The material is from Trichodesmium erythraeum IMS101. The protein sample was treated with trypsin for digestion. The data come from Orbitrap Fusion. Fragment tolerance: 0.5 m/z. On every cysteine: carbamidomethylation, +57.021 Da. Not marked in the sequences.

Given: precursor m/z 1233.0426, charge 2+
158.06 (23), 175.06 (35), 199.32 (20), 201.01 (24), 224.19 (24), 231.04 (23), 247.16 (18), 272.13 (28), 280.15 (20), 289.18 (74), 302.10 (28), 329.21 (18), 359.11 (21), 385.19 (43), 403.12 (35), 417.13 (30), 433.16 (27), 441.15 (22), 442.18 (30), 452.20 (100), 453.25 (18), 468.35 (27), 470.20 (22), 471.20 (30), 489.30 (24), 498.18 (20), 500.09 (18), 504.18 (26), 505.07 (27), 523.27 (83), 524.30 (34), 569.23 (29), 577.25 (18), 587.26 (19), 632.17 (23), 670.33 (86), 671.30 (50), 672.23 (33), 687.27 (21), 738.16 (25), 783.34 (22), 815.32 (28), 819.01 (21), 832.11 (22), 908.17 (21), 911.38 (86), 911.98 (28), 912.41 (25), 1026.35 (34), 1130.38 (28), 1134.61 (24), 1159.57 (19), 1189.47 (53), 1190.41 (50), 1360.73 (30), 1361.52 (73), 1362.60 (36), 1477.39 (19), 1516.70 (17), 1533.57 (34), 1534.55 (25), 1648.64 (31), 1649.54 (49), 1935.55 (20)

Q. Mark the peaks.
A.
m/z 175.06: y1 +R
m/z 289.18: y3 +GG
m/z 452.20: y4 +Y
m/z 523.27: y5 +A
m/z 670.33: y6 +F
m/z 783.34: y7 +I
m/z 911.38: y8 +Q
m/z 1026.35: y9 +D
m/z 1189.47: y10 +Y
m/z 1361.52: y12 +GD
m/z 1533.57: y14 +GD
m/z 1648.64: y15 +D
m/z 201.01: b2 +VT
m/z 302.10: b3 +T
m/z 403.12: b4 +T
m/z 158.06: y1-NH3
m/z 272.13: y3-NH3
m/z 385.19: b4-H2O
m/z 504.18: a5
m/z 453.25: y4 iso1
m/z 524.30: y5 iso1
m/z 671.30: y6 iso1
m/z 1190.41: y10 iso1
m/z 1362.60: y12 iso1
m/z 1534.55: y14 iso1

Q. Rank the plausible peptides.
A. VTTTEGDIDGDGDYDQIFAYGGR
Confidence: 99%

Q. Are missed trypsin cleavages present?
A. No site was missed.

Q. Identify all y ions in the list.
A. y1, y3, y4, y5, y6, y7, y8, y9, y10, y12, y14 and y15.

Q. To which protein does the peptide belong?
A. Hemolysin-type calcium-binding region (Tery_3467, Q10YW6), residues 768 to 790.

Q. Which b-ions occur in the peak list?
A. b2, b3 and b4.